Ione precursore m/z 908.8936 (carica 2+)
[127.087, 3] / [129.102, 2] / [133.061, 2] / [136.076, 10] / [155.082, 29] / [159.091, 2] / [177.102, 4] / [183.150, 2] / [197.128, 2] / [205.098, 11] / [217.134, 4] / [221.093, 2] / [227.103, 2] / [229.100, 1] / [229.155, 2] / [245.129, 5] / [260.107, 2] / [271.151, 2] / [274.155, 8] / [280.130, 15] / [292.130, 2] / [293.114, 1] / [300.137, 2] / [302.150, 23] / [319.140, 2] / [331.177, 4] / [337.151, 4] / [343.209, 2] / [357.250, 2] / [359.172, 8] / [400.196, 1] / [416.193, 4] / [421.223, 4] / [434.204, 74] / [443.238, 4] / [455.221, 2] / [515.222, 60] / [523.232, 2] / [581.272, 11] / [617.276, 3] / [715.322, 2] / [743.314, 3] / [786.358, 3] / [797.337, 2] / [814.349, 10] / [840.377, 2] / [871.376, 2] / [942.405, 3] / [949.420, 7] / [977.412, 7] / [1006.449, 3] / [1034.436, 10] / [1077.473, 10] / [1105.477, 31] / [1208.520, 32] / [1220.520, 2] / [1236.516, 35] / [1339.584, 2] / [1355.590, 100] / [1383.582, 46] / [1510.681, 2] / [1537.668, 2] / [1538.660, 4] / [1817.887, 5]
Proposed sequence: GGREDPMAYGAMFPGFGG
Confidence: 0.99
Modified residues: none
Elemental formula: C80H113N21O24S2
Calculated mass: 1815.7709 Da
Precursor mass error: +1.0 ppm
Explained intensity: 90%
Bond coverage: 14 of 17
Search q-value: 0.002
Taxon: Homo sapiens
Measured neutral mass: 1815.773 Da
Stretches of unproven order: G1-R3, P6-M7
Fragment ions:
  127.087 int(PG-CO)
  133.061 y(2)
  136.076 immonium Y
  155.082 int(PG)
  177.102 int(GF-CO)
  205.098 int(GF)
  217.134 int(FP-CO)
  221.093 int(YG)
  229.100 int(PM)
  245.129 int(FP)
  260.107 int(GAM)
  271.151 b(3)
  280.130 y(3)
  292.130 int(AYG)
  300.137 int(PMA)
  302.150 int(FPG)
  319.140 y(4)-H2O
  337.151 y(4)
  359.172 int(PGFG)
  400.196 b(4)
  434.204 y(5)
  515.222 b(5)
  581.272 y(6)
  715.322 a(7)
  743.314 b(7)
  786.358 a(8)
  814.349 b(8)
  840.377 y(9)
  871.376 b(17)++
  949.420 a(9)
  977.412 b(9)
  1006.449 a(10)
  1034.436 b(10)
  1077.473 a(11)
  1105.477 b(11)
  1208.520 a(12)
  1236.516 b(12)
  1355.590 a(13)
  1383.582 b(13)
  1537.668 b(15)
  1538.660 b(15) isotope

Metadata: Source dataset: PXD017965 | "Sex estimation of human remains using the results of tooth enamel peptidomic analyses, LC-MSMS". Taxon: Homo sapiens. Recorded for this sample: material: tooth enamel (archaeological remains). Peptides analyzed as is, no protease digest. Measurements were performed with Q Exactive as the instrument.